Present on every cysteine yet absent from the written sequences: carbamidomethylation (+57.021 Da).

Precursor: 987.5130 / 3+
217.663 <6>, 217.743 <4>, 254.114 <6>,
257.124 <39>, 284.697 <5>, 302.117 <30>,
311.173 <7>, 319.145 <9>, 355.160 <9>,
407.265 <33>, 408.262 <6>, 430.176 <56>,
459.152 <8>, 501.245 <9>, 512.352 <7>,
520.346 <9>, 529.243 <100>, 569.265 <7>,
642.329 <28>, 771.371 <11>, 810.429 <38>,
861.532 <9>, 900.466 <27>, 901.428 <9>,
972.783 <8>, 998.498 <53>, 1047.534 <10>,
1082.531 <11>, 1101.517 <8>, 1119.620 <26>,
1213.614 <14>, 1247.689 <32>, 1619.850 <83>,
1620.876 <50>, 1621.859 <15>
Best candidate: (ac)-MQQVLENLTELPSSTGAEEIDLIFLK
Confidence in the match: probable
Other candidates: -
PTMs: acetylation on the N-terminus
Chemical formula: C131H214N30O45S
Intensity explained: 70%
Cleavages seen: 11 of 25
Taxon: Mus musculus
Residues the ladder does not order: M1-Q2, N7-L8, T9-L11, P12-T15, G16-A17, E18-L22, F24-K26
Fragment matches:
407.265 y3
520.346 y4
1119.620 y9
1247.689 y11
1619.850 y15
810.429 y15(2+)
302.117 b2
430.176 b3
529.243 b4
642.329 b5
771.371 b6
998.498 b8
501.245 a4
257.124 int QQ

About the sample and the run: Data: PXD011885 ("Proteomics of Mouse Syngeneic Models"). The sample is from Mus musculus. Experimental condition: strain: EMT6; tumor type: breast cancer; extract: membrane-enriched fraction. The protease used was trypsin. Measured on Q Exactive (HCD).